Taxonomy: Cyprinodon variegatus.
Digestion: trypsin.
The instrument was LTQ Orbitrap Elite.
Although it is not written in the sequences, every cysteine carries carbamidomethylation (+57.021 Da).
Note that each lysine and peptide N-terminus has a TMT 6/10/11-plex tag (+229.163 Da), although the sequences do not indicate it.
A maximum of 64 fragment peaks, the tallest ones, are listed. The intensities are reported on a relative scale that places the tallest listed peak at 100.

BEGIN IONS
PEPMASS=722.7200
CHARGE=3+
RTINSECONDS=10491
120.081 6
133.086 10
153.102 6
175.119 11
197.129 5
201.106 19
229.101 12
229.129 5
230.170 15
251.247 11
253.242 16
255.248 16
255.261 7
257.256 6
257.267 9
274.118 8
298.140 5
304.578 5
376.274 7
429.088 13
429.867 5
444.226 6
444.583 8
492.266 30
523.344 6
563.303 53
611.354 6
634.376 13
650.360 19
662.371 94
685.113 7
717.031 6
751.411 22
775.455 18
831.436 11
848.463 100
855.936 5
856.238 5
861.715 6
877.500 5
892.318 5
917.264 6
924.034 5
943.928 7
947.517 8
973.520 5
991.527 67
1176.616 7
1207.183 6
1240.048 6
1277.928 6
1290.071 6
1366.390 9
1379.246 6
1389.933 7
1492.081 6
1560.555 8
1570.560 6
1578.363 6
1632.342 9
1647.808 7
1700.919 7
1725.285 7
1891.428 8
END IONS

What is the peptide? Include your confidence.
#1 FDAVLTDPMVPTGSFIAR (prob. 99%)

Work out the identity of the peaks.
175.12 is y1 | 650.36 is y6 | 751.41 is y7 | 848.46 is y8 | 492.27 is b2 | 563.30 is b3 | 662.37 is b4 | 775.46 is b5 | 991.53 is b7 | 229.13 is y2-NH3 | 831.44 is y8-NH3 | 973.52 is b7-H2O | 634.38 is a4 | 197.13 is internal VP | 201.11 is internal PM-CO | 229.10 is internal PM | 120.08 is immonium F | 230.17 is whole tag

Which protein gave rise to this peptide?
glucuronosyltransferase (A0A3Q2GNB6), residues 175 to 192 (other genes whose proteins hold it: 8).

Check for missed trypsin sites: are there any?
None were missed.

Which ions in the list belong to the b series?
b2, b3, b4, b5 and b7.

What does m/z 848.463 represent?
mz=848.463; ion=y8; description=the last 8 residues (PTGSFIAR), charge 1+